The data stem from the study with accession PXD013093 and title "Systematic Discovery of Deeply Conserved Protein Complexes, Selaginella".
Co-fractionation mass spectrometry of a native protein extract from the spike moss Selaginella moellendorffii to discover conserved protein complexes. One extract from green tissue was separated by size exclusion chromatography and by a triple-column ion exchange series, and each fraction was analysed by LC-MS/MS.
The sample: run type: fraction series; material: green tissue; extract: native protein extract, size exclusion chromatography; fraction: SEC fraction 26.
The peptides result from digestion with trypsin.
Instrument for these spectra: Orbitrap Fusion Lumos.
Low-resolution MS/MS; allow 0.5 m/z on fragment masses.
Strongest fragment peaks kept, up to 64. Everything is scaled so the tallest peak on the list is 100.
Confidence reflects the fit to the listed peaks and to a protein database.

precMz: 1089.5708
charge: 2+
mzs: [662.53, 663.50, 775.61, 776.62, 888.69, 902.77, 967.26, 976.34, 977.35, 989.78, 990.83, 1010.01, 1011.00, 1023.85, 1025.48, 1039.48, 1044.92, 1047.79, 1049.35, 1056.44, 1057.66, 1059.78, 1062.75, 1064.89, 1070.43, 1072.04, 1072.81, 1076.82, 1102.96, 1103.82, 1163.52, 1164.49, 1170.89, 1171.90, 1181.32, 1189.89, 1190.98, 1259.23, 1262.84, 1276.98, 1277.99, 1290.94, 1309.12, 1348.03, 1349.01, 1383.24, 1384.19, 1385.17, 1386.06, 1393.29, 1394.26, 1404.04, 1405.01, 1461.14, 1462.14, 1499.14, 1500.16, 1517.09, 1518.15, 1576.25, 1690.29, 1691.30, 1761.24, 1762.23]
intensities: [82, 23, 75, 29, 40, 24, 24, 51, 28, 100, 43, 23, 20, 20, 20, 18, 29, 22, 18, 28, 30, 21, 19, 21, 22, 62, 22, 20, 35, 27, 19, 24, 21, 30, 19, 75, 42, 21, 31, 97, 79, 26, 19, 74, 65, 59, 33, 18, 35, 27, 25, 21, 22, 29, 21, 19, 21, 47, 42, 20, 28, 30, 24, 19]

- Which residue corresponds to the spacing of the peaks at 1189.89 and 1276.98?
  Peak-to-peak difference 87.09; matches serine (S), residue mass 87.03.

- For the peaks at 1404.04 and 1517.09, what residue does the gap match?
  With a residue mass of 113.08, leucine or isoleucine (L/I) matches the gap of 113.05.

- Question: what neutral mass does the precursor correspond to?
  Using (m/z − 1.00728) × 2, the mass is 2177.127 Da.

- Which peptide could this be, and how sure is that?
  NIW(kyn)ANDLASSLTLLGELESK
Confidence: fairly confident

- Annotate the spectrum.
  662.53 -> y6+, 663.50 -> y6+ iso1, 775.61 -> y7+, 776.62 -> y7+ iso1, 888.69 -> y8+, 902.77 -> b8+, 976.34 -> y18++, 989.78 -> y9+ or b9+, 1059.78 -> b10-NH3+, 1076.82 -> b10+, 1102.96 -> y10+, 1103.82 -> y10+ iso1, 1189.89 -> y11+, 1190.98 -> y11+ iso1, 1276.98 -> y12+, 1277.99 -> y12+ iso1, 1290.94 -> b12+, 1348.03 -> y13+, 1349.01 -> y13+ iso1, 1404.04 -> b13+, 1405.01 -> b13+ iso1, 1461.14 -> y14+, 1462.14 -> y14+ iso1, 1499.14 -> b14-H2O+, 1517.09 -> b14+, 1518.15 -> b14+ iso1, 1576.25 -> y15+, 1690.29 -> y16+, 1691.30 -> y16+ iso1, 1761.24 -> y17+, 1762.23 -> y17+ iso1

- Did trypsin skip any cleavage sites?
  No site was missed.

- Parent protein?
  5-methyltetrahydropteroyltriglutamate--homocysteine S-methyltransferase (SELMODRAFT_171028, D8RFL9), residues 298 to 317 (shared; other genes: 1).

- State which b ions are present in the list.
  b8, b10, b12, b13 and b14.

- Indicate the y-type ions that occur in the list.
  y6, y7, y8, y10, y11, y12, y13, y14, y15, y16, y17 and y18.